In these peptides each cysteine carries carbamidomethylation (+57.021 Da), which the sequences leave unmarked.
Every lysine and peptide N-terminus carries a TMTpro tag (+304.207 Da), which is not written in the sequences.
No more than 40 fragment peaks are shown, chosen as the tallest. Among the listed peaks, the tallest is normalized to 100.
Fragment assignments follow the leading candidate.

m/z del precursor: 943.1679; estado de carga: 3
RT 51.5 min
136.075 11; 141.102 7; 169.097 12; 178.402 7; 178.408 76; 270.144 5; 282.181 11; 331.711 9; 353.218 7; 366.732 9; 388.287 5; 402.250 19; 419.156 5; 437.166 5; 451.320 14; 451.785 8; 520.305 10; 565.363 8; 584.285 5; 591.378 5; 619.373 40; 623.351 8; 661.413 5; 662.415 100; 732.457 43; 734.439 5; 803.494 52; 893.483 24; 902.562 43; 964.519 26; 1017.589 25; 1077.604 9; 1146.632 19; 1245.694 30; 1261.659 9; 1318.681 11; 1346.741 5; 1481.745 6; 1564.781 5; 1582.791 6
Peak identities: 451.32 = y_1; 565.36 = y_2; 662.42 = y_3; 331.71 = y_3++; 893.48 = y_5; 964.52 = y_6; 1077.60 = y_7; 1245.69 = y_9; 623.35 = y_9++; 1346.74 = y_10; 520.31 = b_3; 619.37 = b_4; 732.46 = b_5; 803.49 = b_6; 902.56 = b_7; 1017.59 = b_8; 1146.63 = b_9; 1261.66 = b_10; 1318.68 = b_11; 1481.75 = b_12; 1582.79 = b_13; 1564.78 = b_13-H2O; 591.38 = a_4; 141.10 = internal PA-CO; 169.10 = internal PA; 270.14 = internal TPA; 282.18 = internal PAL; 353.22 = internal PALA; 437.17 = internal N(+0.98)GYT; 584.29 = internal PALACA; 136.08 = imm(Y)
Peptide: GASVLAVDEN(+0.98)GYTPALACAPNK
Reliability: near certain
Elemental formula: C111[13C]14H201N27[15N]4O40S; Calculated monoisotopic mass: 2826.4719 Da; Precursor mass error: +3.5 ppm; From protein: Serine/threonine-protein phosphatase 6 regulatory ankyrin repeat subunit A (ANKRD28, O15084); Protein's organism: Homo sapiens; Precursor neutral mass: 2826.482 Da; Residues whose order the peaks leave open: G1-S3, P14-A15, C18-A19

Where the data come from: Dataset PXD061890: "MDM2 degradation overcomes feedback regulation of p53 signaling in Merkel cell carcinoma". Sample from Homo sapiens. The protease used was trypsin. How were the spectra acquired? On Orbitrap Fusion Lumos, using HCD.